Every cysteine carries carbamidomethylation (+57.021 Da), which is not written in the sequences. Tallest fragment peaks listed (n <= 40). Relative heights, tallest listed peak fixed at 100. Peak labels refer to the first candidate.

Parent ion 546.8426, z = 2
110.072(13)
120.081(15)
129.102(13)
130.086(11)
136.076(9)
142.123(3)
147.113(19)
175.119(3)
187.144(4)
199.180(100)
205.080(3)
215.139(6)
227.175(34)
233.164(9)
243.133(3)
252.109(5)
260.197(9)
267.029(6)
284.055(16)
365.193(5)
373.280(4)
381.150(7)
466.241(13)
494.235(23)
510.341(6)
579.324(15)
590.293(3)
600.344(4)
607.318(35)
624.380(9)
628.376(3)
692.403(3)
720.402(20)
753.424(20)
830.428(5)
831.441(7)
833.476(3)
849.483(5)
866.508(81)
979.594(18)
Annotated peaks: y1 +K at 147.113, y2 +L at 260.197, y3 +I at 373.280, y4 +H at 510.341, y5 +N at 624.380, y6 +E at 753.424, y7 +L at 866.508, y8 +I at 979.594, b2 +II at 227.175, b6 at 720.402, y1-H2O at 129.102, y1-NH3 at 130.086, y7-NH3 at 849.483, a2 at 199.180, a6 at 692.403, LE-CO internal at 215.139, LE internal at 243.133, NH internal at 252.109, NHI internal at 365.193, ENH internal at 381.150, LENH internal at 494.235, immonium H at 110.072
Match: IILENHILK
Assignment confidence: 0.99
Modifications: none
Molecular formula: C51H89N13O13
Calculated mass: 1091.6703 Da
Error: +0.3 ppm
Share of listed intensity explained: 73%
Backbone bonds with an ion: 8 of 8
Protein match: Periostin (postnb, A0A0R4IS83)
Residues: 427-435
Observed mass: 1091.671 Da

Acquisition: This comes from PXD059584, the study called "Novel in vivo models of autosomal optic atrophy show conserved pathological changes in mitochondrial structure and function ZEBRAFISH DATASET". The origin of the sample is Danio rerio. Sample details: material: larval heads. Peptides were produced with trypsin as the protease. MS instrument: Q Exactive. Peaks come from MaxQuant's processed lists, in which most multiply charged fragments are given as 1+.